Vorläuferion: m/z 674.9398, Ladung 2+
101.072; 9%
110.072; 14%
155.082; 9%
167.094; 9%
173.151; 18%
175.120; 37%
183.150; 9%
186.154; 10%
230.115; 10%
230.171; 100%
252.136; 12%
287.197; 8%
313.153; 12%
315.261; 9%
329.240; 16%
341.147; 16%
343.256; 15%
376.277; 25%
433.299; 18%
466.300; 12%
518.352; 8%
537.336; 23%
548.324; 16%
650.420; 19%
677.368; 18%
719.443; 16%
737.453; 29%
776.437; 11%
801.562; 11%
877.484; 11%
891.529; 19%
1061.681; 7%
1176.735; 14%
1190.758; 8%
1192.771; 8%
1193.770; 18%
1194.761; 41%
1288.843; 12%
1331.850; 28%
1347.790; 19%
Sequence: (tmt)-TLK(tmt)PYLR
How sure: 0.90
PTMs: a TMT 6/10/11-plex tag on the N-terminus and a TMT 6/10/11-plex tag on K3
Mass error: +0.5 ppm
Explained intensity: 24%
Bond coverage: 3 of 6
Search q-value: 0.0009
From protein: Peroxiredoxin (H16_B2239, Q0JZ03)
Location: 206-212
Taxon: Cupriavidus necator
Neutral mass: 1347.865 Da
Fragment annotation:
y1	175.120
intact tag	230.171
y4	548.324
b3	801.562
b5	1061.681

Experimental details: Sample: Cupriavidus necator H16. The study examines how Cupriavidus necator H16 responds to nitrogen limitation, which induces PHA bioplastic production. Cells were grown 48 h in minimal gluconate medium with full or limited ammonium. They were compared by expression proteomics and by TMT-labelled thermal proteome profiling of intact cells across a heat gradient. Sample conditions: strain: H16; material: cells. The sample was digested using trypsin. Data acquired on Q Exactive. Peaks come from MaxQuant's processed lists, in which most multiply charged fragments are given as 1+.